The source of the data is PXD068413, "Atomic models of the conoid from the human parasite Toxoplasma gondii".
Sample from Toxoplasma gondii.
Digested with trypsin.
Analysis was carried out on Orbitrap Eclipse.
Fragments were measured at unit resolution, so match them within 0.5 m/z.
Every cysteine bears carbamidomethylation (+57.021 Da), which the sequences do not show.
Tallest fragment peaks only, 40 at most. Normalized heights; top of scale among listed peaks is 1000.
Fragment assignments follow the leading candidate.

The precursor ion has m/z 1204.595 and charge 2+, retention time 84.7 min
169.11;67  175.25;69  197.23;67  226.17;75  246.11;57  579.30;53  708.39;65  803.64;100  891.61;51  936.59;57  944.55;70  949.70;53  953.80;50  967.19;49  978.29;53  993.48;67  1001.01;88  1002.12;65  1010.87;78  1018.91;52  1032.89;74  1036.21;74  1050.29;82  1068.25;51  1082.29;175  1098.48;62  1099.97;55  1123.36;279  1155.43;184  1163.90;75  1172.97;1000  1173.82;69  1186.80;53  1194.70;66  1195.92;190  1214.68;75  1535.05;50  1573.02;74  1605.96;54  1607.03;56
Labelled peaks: 246.11 -> y2 +VK | 579.30 -> y5 +FGE | 708.39 -> y6 +E | 1194.70 -> y10 | 1605.96 -> y14 | 803.64 -> y14²⁺ | 1155.43 -> y20²⁺ | 197.23 -> b2 +VP | 1214.68 -> b11 | 1082.29 -> b19²⁺ | 169.11 -> a2 | 1195.92 -> precursor-H2O²⁺ | 1607.03 -> y14 M+1
Likeliest peptide: VPQSM[Oxidation]EDAALRPIFEEFGEVK (0.90)
Modified residues: oxidation on M5
Chemical formula: C107H166N26O35S
Intensity explained: 30%
Source protein: RNA recognition motif-containing protein (TGME49_321500, S8FBK6)
Residues: 44-64
Observed mass: 2407.175 Da
Order not fixed by the main ion series: Q3-D7, A8-R11, P12-E15, F17-E19, V20-K21